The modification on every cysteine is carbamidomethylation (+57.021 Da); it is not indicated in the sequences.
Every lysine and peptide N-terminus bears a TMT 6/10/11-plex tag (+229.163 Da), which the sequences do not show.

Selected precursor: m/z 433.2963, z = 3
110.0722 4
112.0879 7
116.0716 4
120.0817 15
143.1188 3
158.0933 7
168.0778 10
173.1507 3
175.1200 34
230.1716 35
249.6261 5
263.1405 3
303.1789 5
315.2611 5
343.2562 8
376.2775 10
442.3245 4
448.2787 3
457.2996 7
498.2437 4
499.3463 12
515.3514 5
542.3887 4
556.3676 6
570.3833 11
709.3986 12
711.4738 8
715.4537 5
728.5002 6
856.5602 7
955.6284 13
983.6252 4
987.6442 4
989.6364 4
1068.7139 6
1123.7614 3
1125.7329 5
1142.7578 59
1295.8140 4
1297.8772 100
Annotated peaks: y1 at 175.1200 | y4 at 728.5002 | y6 at 856.5602 | y7 at 955.6284 | b1 at 343.2562 | b2 at 442.3245 | b3 at 499.3463 | b4 at 570.3833 | b7 at 1123.7614 | y1-NH3 at 158.0933 | y2-NH3 at 515.3514 | y4-NH3 at 711.4738 | a1 at 315.2611 | a4 at 542.3887 | precursor at 1297.8772 | immonium R-NH3 at 112.0879 | cleaved tag at 230.1716
Proposed sequence: LVGAPVKR
P(correct): 99%
Could also be: -
Modifications: only the fixed ones
Formula: C54[13C]8H110N14[15N]2O13
Precursor mass error: +1.8 ppm
Share of listed intensity explained: 59%
Source protein: Aerobic-type carbon monoxide dehydrogenase homolog, large subunit (coxL1, Q0KEI3)
Protein positions: 9-16
Observed mass: 1296.867 Da

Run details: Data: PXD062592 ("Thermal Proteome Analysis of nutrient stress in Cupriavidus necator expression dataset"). Organism: Cupriavidus necator H16. Recorded for this sample: strain: H16; material: cells. The protease here was trypsin. The data come from Q Exactive. Fragments with a clear isotope pattern were recalculated as singly charged ions.